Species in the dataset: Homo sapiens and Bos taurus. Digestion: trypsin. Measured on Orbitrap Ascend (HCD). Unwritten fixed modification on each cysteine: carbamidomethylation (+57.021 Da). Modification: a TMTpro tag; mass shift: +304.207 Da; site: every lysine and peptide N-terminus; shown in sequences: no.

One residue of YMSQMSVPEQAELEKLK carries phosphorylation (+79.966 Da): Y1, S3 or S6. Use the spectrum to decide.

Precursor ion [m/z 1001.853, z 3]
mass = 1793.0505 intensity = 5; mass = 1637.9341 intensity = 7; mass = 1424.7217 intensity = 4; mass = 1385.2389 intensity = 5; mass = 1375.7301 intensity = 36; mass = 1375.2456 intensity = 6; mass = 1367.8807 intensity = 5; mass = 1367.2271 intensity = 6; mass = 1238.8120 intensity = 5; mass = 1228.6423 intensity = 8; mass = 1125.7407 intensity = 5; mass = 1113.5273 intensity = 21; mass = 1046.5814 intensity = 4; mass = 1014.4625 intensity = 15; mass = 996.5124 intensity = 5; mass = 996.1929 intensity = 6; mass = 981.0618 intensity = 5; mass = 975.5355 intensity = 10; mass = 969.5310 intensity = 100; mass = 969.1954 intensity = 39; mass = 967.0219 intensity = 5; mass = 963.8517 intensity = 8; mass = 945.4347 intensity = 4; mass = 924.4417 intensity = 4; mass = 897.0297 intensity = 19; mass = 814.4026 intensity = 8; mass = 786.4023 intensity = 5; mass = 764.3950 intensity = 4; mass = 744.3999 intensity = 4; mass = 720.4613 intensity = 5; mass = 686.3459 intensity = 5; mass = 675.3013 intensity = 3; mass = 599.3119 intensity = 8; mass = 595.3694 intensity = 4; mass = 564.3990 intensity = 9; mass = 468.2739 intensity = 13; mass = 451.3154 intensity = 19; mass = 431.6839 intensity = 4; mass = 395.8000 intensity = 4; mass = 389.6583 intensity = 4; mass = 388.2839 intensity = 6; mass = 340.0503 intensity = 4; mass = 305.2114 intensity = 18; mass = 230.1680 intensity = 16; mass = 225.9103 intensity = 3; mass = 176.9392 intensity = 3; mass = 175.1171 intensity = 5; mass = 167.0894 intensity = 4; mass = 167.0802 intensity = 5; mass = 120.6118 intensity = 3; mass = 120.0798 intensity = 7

S6 fits b3 at 686.3459, b4 at 814.4026 and b5 at 945.4347; the alternative, S3, fails to. With the modification on S6 there is a fit to b1 at 468.2739, b2 at 599.3119 and b4 at 814.4026; with it on Y1 there is not. The answer is S6, corresponding to YMSQMS[+79.9663]VPEQAELEKLK.

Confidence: near certain
Labelled peaks:
mz,ion
969.5310,prec-H3PO4+++ isotope
969.1954,prec-H3PO4+++
1113.5273,b7-H3PO4
451.3154,y1
897.0297,y10++
305.2114,tag ion
1014.4625,b6-H3PO4
468.2739,b1
564.3990,y2
599.3119,b2
814.4026,b4
1238.8120,y5
686.3459,b3
786.4023,a4
1125.7407,y4
1793.0505,y10
945.4347,b5